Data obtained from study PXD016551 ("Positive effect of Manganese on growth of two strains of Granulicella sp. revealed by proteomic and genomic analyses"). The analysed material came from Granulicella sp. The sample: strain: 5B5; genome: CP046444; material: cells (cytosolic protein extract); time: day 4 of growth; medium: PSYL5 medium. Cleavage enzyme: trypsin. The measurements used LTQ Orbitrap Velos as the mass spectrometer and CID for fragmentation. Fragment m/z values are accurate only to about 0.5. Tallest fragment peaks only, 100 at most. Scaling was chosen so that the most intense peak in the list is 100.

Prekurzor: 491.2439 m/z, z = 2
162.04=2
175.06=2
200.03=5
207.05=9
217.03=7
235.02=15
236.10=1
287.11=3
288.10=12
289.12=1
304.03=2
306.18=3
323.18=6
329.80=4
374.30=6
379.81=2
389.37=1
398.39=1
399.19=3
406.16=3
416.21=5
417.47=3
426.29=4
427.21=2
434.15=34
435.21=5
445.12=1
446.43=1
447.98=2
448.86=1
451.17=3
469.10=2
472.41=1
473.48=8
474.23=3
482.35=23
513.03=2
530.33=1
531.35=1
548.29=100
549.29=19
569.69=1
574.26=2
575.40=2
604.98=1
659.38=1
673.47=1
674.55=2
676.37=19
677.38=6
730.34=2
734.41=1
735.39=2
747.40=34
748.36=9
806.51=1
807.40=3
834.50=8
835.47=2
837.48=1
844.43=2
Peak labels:
207.05 → a2
217.03 → b2-H2O
235.02 → b2
287.11 → y2-NH3
288.10 → b3-H2O
306.18 → b3
374.30 → y6++
416.21 → b4-H2O
434.15 → b4
435.21 → b4 M+1
451.17 → y3
482.35 → prec-H2O++
548.29 → y4
549.29 → y4 M+1
676.37 → y5
677.38 → y5 M+1
730.34 → y6-NH3
747.40 → y6
748.36 → y6 M+1
807.40 → b7
834.50 → y7
835.47 → y7 M+1
Proposed peptides:
- FSAQPFER, 99%
Mass error: +1.7 ppm | Cleavages seen: 6 of 7 | Order not fixed by the main ion series: F6-E7